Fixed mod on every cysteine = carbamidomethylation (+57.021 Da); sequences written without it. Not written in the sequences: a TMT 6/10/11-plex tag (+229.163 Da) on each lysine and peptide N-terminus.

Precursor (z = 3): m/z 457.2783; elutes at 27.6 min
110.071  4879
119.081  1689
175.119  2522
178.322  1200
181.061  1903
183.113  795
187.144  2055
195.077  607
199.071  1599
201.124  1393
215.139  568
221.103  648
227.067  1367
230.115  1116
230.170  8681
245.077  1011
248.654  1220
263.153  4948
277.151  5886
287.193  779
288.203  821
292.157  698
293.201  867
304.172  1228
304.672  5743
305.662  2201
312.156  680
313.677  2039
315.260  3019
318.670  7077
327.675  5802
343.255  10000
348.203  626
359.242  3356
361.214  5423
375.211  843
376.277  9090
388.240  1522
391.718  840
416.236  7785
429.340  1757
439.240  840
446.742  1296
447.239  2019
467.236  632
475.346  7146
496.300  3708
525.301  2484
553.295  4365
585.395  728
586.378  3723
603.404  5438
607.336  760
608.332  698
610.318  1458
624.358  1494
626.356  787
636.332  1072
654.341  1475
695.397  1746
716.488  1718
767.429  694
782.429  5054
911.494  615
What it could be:
* GEHTLQVK (confidence 0.99)
Modified residues: only the fixed ones; Chemical formula: C55[13C]8H106N14[15N]2O17; Mass error: -0.0 ppm; Intensity explained: 51%; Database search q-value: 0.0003; Organism: Homo sapiens; Residues the ladder does not order: none
Peak labels: y1 376.277, y2 475.346, y3 603.404, y4 716.488, b1 287.193, b2 416.236, b3 553.295, b3 2+ 277.151, b4 654.341, b4 2+ 327.675, b5 767.429, y3-H2O 585.395, y3-NH3 586.378, b4-H2O 636.332, b4-H2O 2+ 318.670, b5-H2O 2+ 375.211, b6-H2O 2+ 439.240, a2 388.240, a3 525.301, TL-CO internal 187.144, TL internal 215.139, Imm-H 110.071, tag ion 230.170

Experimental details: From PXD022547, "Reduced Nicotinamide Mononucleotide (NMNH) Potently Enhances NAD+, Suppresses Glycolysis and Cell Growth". The origin of the sample is Homo sapiens. The sample: material: cultured cells. The protease here was trypsin. Acquisition: HCD on Orbitrap Fusion Lumos.